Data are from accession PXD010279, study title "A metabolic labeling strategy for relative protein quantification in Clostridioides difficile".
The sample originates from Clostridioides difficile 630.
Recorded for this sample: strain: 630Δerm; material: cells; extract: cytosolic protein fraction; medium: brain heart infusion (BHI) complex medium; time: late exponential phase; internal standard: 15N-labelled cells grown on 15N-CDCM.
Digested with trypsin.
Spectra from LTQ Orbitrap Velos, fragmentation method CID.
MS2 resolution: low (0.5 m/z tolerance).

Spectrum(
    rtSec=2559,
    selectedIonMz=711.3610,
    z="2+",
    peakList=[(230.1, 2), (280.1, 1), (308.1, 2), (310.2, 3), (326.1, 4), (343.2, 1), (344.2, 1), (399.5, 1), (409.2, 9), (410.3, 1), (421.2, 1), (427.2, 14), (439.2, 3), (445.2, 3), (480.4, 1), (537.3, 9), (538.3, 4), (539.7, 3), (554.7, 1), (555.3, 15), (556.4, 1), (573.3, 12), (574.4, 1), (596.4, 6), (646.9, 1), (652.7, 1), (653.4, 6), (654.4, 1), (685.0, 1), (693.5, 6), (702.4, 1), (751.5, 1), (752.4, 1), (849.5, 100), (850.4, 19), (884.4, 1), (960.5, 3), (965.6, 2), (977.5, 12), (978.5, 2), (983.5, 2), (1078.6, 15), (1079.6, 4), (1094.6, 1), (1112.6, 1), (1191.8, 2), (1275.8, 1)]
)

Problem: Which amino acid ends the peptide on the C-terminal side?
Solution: K, lysine.

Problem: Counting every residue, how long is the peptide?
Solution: It contains 12 residues.

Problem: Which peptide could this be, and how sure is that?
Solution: ETITQPVDVEYK - 0.99

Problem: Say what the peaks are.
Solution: 310.2 [y2]; 326.1 [b3-18]; 344.2 [b3]; 427.2 [b4-18]; 439.2 [y3]; 445.2 [b4]; 538.3 [y4]; 539.7 [y9^2]; 555.3 [b5-18]; 573.3 [b5]; 574.4 [b5 iso1]; 596.4 [y10^2]; 849.5 [y7]; 850.4 [y7 iso1]; 960.5 [y8-17]; 965.6 [b9-18]; 977.5 [y8]; 978.5 [y8 iso1]; 983.5 [b9]; 1078.6 [y9]; 1079.6 [y9 iso1]; 1094.6 [b10-18]; 1112.6 [b10]

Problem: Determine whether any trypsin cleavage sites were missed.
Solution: None were missed.

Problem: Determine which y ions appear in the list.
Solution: y2, y3, y4, y7, y8, y9 and y10.

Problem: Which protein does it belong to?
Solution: Elongation factor G (fusA, Q18CF4), residues 482 to 493.

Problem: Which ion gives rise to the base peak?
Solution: The m/z 849.5 peak is y7, meaning the last 7 residues (PVDVEYK), charge 1+.